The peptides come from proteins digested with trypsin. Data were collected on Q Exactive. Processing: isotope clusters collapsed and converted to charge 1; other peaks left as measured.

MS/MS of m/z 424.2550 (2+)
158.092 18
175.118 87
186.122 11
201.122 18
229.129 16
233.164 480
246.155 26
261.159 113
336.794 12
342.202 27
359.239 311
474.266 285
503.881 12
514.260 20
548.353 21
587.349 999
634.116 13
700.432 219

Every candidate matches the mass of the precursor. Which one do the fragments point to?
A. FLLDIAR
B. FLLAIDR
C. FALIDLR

The answer is A, FLLDIAR. Looking at matched b and y ions, we get 7 for A, 5 for B and 2 for C.

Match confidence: almost certain, 99%
Matched peaks:
y1-NH3+ 158.092
y1+ 175.118
y2-NH3+ 229.129
a2+ 233.164
y2+ 246.155
b2+ 261.159
internal LLD 342.202
y3+ 359.239
y4+ 474.266
y5+ 587.349
y6+ 700.432